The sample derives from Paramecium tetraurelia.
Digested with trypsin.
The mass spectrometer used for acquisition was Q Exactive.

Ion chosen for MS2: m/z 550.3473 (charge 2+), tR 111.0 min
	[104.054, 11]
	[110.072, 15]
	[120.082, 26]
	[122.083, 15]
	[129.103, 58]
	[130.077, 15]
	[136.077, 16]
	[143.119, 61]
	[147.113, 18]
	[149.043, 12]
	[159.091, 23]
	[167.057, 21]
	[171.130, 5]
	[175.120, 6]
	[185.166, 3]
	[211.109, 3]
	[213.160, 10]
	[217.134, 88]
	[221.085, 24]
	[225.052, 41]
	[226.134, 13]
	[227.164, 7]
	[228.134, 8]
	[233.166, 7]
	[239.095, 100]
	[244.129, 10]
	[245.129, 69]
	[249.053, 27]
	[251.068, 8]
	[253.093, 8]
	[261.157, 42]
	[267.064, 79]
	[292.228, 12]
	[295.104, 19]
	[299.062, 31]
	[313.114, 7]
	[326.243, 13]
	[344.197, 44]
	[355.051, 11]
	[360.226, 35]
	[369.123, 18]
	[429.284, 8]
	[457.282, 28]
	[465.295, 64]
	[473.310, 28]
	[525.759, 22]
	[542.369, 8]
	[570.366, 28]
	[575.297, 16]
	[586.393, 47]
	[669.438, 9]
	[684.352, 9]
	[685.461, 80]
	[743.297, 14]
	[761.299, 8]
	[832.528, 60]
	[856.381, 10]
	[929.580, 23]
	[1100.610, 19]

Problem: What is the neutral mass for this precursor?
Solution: 1098.680 Da, found by subtracting 1.00728 from the m/z and multiplying the difference by 2.

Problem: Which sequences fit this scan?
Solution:
1) GIPFVLLVNK (99%)

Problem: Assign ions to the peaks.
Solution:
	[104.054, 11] [n/a]
	[110.072, 15] [n/a]
	[120.082, 26] [imm(F)]
	[122.083, 15] [n/a]
	[129.103, 58] [y1-H2O]
	[130.077, 15] [n/a]
	[136.077, 16] [n/a]
	[143.119, 61] [a2]
	[147.113, 18] [y1]
	[149.043, 12] [n/a]
	[159.091, 23] [n/a]
	[167.057, 21] [n/a]
	[171.130, 5] [n/a]
	[175.120, 6] [n/a]
	[185.166, 3] [n/a]
	[211.109, 3] [n/a]
	[213.160, 10] [n/a]
	[217.134, 88] [n/a]
	[221.085, 24] [n/a]
	[225.052, 41] [n/a]
	[226.134, 13] [n/a]
	[227.164, 7] [n/a]
	[228.134, 8] [n/a]
	[233.166, 7] [n/a]
	[239.095, 100] [n/a]
	[244.129, 10] [y2-NH3]
	[245.129, 69] [n/a]
	[249.053, 27] [n/a]
	[251.068, 8] [n/a]
	[253.093, 8] [n/a]
	[261.157, 42] [y2]
	[267.064, 79] [n/a]
	[292.228, 12] [n/a]
	[295.104, 19] [n/a]
	[299.062, 31] [n/a]
	[313.114, 7] [n/a]
	[326.243, 13] [VLL internal]
	[344.197, 44] [PFV internal]
	[355.051, 11] [n/a]
	[360.226, 35] [y3]
	[369.123, 18] [n/a]
	[429.284, 8] [n/a]
	[457.282, 28] [IPFV internal]
	[465.295, 64] [y8²⁺]
	[473.310, 28] [y4]
	[525.759, 22] [n/a]
	[542.369, 8] [n/a]
	[570.366, 28] [PFVLL internal]
	[575.297, 16] [n/a]
	[586.393, 47] [y5]
	[669.438, 9] [PFVLLV internal]
	[684.352, 9] [n/a]
	[685.461, 80] [y6]
	[743.297, 14] [n/a]
	[761.299, 8] [n/a]
	[832.528, 60] [y7]
	[856.381, 10] [n/a]
	[929.580, 23] [y8]
	[1100.610, 19] [n/a]

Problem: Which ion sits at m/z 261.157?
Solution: The annotation at m/z 261.157 is y2, which stands for the last 2 residues (NK), charge 1+.

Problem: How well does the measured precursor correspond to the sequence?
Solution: Against the calculated m/z of 550.3473, the error is -0.1 ppm.

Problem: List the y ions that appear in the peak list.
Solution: y1, y2, y3, y4, y5, y6, y7 and y8.

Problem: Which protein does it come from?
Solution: Thioredoxin domain-containing protein (GSPATT00016051001, A0DDU3), residues 211 to 220.